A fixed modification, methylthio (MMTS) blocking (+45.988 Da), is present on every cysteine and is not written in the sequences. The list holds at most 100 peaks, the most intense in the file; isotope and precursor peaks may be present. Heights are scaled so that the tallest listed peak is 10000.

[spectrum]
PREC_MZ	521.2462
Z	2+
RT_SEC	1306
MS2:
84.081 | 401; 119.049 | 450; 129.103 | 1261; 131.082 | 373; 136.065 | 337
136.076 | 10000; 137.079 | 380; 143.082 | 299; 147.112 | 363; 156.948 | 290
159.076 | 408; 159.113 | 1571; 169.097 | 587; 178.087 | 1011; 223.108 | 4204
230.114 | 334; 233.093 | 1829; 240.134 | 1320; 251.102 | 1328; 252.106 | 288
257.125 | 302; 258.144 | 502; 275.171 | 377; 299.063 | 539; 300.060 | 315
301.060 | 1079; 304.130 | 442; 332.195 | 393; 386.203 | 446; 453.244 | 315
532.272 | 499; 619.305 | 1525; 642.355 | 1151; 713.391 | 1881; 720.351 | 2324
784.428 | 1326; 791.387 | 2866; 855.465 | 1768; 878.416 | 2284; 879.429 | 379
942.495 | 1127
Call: YSATSEQQK (prob. 99%)
Modifications: none
Chemical formula: C43H68N12O18
Calculated mass: 1040.4775 Da
Precursor mass error: +0.4 ppm
Share of listed intensity explained: 66%
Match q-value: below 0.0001
Source protein: Midasin (MDN1, Q12019)
Location: 3823-3831
Species: Saccharomyces cerevisiae
Order taken from the database: E6-Q7
What each peak is: 84.081 (Imm-K-17); 129.103 (y1-18); 131.082 (internal SA-28); 136.076 (Imm-Y); 137.079 (Imm-Y+i); 147.112 (y1); 159.076 (internal SA); 223.108 (a2); 233.093 (b2-18); 251.102 (b2); 252.106 (b2+i); 257.125 (internal QQ); 258.144 (y2-17); 275.171 (y2); 304.130 (b3-18); 386.203 (y3-17); 532.272 (y4); 619.305 (y5); 720.351 (y6); 791.387 (y7); 878.416 (y8)

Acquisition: Organism(s): Saccharomyces cerevisiae. Experimental condition: material: whole cell lysate, affinity pulldown eluate; medium: YPD; time: mid-exponential phase. Digestion was done with trypsin. Instrument | Q Exactive.